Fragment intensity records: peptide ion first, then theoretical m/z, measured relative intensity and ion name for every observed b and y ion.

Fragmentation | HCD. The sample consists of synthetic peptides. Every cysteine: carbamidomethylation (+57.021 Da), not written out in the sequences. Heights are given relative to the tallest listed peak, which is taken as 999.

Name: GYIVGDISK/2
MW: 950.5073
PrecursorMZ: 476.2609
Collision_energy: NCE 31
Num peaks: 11
147.113 89 y1
221.092 445 b2
234.145 335 y2
334.176 186 b3
347.229 191 y3
366.219 22 y7^2
433.245 5 b4
462.256 53 y4
519.277 729 y5
618.346 999 y6
731.430 515 y7

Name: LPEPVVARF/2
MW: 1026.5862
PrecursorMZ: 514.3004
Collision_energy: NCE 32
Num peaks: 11
166.086 37 y1
211.144 131 b2
340.187 92 b3
344.711 272 y6^2
393.224 66 y3
457.758 192 y8^2
492.293 102 y4
591.361 65 y5
688.414 999 y6
817.457 272 y7
914.509 118 y8

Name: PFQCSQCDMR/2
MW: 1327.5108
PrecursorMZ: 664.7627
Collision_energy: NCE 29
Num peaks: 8
245.128 233 b2
306.159 878 y2
373.187 170 b3
542.702 149 y8^2
796.308 305 y6
956.338 891 y7
1084.397 999 y8
1231.465 579 y9

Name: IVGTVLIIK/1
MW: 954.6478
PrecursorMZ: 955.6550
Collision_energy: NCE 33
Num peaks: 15
147.113 106 y1
213.160 185 b2
260.197 208 y2
270.181 49 b3
371.229 673 b4
373.281 262 y3
470.297 851 b5
486.365 489 y4
583.381 999 b6
585.433 116 y5
686.481 50 y6
696.465 395 b7
743.503 191 y7
809.549 55 b8
842.571 34 y8

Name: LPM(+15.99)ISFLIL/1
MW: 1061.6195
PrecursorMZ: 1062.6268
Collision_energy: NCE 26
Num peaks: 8
211.144 39 b2
358.180 506 b3
471.264 251 b4
558.296 187 b5
705.364 467 b6
818.448 999 b7
931.532 651 b8
949.543 86 y8

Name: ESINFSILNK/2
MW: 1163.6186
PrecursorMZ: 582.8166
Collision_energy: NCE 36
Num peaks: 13
147.113 258 y1
217.082 322 b2
261.156 999 y2
361.216 9 y6^2
374.240 788 y3
487.324 251 y4
574.356 612 y5
591.277 13 b5
678.309 5 b6
721.424 404 y6
835.467 458 y7
948.551 76 y8
1035.583 23 y9

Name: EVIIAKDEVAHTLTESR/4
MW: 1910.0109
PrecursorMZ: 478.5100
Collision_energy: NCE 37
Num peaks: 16
175.119 819 y1
229.118 344 b2
262.151 701 y2
391.194 126 y3
422.220 351 y7^2
486.251 250 y13^3
492.241 472 y4
507.272 124 y9^2
605.325 628 y5
629.307 472 y11^2
693.355 366 y12^2
706.373 999 y6
728.873 260 y13^2
825.441 229 b15^2
843.432 563 y7
914.469 529 y8

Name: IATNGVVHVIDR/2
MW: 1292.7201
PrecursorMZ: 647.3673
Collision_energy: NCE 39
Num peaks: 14
175.119 999 y1
185.128 194 b2
290.146 86 y2
369.716 38 y6^2
403.230 96 y3
447.761 43 y8^2
502.298 157 y4
639.357 249 y5
738.426 234 y6
837.494 73 y7
894.516 184 y8
1008.559 150 y9
1109.606 92 y10
1180.643 37 y11

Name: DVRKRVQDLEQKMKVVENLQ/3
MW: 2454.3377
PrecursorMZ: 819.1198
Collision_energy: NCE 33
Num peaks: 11
147.076 999 y1
215.103 80 b2
260.160 150 y2
328.204 38 b5^2
371.204 52 b3
441.767 182 b7^2
499.281 323 b8^2
620.344 194 b10^2
684.373 257 b11^2
748.421 354 b12^2
813.941 88 b13^2

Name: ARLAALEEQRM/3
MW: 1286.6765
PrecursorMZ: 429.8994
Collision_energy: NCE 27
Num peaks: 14
150.058 55 y1
242.156 12 b5^2
298.698 17 b6^2
306.159 88 y2
341.230 12 b3
412.267 90 b4
434.218 286 y3
483.304 999 b5
563.261 539 y4
569.820 17 b10^2
596.388 476 b6
692.303 558 y5
725.430 140 b7
805.387 36 y6